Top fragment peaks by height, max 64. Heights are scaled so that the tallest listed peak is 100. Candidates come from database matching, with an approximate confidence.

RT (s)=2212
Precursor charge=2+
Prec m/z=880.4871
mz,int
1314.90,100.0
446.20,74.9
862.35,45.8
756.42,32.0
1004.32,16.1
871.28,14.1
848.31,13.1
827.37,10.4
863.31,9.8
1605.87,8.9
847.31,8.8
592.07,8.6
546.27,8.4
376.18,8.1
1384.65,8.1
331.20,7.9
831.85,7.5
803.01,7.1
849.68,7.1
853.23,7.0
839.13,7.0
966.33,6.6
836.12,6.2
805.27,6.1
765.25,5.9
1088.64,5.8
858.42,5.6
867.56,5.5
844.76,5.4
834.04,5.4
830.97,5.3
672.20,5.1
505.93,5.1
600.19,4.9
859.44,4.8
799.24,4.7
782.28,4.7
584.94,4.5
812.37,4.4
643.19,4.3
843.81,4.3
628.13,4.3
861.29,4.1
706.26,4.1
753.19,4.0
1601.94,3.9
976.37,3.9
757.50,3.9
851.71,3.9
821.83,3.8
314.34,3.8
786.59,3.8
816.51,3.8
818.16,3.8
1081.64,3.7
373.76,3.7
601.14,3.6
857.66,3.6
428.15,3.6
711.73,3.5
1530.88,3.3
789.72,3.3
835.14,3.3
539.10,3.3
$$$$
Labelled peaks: 376.18 = y1, 546.27 = y2, 756.42 = y4, 827.37 = y5, 1088.64 = y7, 331.20 = b1, 446.20 = b2, 672.20 = b4, 1004.32 = b7, 1384.65 = b10, 428.15 = b2-H2O, 976.37 = a7, 871.28 = parent-H2O++, 757.50 = y4 M+1
Suggested sequence: [TMT6plex]-TDPEC[Carbamidomethyl]TAPIK[Acetyl]K[TMT6plex] (prob. 0.99)
PTMs: a TMT 6/10/11-plex tag on the N-terminus, carbamidomethylation on C5, acetylation on K10 and a TMT 6/10/11-plex tag on K11; Explained intensity: 34%; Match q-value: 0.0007; Protein: Cap-specific mRNA (nucleoside-2'-O-)-methyltransferase 1 (CMTR1, Q8N1G2); Protein positions: 5-15; Neutral mass: 1758.960 Da

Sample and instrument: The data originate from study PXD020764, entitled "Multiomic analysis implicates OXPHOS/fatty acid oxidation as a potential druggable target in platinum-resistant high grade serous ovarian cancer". The origin of the sample is Homo sapiens. Paired high grade serous ovarian cancer cell lines taken from three patients before and after acquiring platinum resistance were treated with carboplatin (8 and 24 hours) or vehicle, in biological triplicate, and profiled by multiomics to find pathways linked to resistance. These runs are the acetylome of the cell lines, multiplexed as six TMT-10plex groups, each with a pooled bridge channel. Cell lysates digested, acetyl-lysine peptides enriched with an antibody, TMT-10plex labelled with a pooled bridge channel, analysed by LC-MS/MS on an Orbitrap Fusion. Sample details: material: cells; health: high grade serous ovarian cancer; extract: acetyl-lysine peptide enrichment (acetylome); multiplexed conditions: cell line pairs (platinum-sensitive and resistant), carboplatin 8 h, 24 h or vehicle, plus bridge channel. Proteins were cut into peptides with trypsin. The instrument was Orbitrap Fusion, and the fragmentation method was CID. Fragment masses are of low resolution, good to about 0.5 m/z.